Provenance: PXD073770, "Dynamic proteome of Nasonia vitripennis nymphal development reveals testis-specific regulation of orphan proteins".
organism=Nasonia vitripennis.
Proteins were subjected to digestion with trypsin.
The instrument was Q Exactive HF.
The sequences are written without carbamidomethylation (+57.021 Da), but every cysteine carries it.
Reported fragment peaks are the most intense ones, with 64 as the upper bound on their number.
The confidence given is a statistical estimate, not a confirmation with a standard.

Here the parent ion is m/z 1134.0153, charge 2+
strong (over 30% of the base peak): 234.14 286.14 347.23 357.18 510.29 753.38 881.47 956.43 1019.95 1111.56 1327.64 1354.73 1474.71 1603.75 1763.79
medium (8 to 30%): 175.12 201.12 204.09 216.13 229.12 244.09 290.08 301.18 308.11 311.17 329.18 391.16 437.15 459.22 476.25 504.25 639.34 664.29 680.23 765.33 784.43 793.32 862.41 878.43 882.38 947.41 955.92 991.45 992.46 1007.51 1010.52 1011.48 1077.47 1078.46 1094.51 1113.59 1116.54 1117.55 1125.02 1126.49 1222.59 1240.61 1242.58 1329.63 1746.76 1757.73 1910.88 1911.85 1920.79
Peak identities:
234.14 → y2 +SK
347.23 → y3 +L
510.29 → y4 +Y
639.34 → y5 +E
753.38 → y6 +N
881.47 → y7 +K
1010.52 → y8 +E
1111.56 → y9 +T
1240.61 → y10 +E
1327.64 → y11 +S
1474.71 → y12 +F
1603.75 → y13 +E
1763.79 → y14 +C
955.92 → y15++ +F
991.45 → y16++ +A
1019.95 → y17++ +G
1077.47 → y18++ +D
229.12 → b2 +LD
286.14 → b3 +G
357.18 → b4 +A
504.25 → b5 +F
793.32 → b7 +CE
1757.73 → b15
1920.79 → b16 +Y
216.13 → y2-H2O
1222.59 → y10-H2O
1746.76 → y14-NH3
947.41 → y15-NH3++
201.12 → a2
329.18 → a4
476.25 → a5
1125.02 → prec-H2O++
244.09 → int. NE
290.08 → int. CE
308.11 → int. FC
391.16 → int. DGAF
437.15 → int. FCE
956.43 → y15++ isotope
Peptide candidates:
1. LDGAFCEFSETEKNEYLSK (near certain)
Modifications: only the fixed ones; Calculated mass: 2266.0100 Da; Mass error: +2.7 ppm; Matched intensity: 71%; From protein: Nucleoside phosphorylase domain-containing protein (100123316, A0A7M7IZJ1); Residues: 276-294; Species: Nasonia vitripennis; Measured neutral mass: 2266.016 Da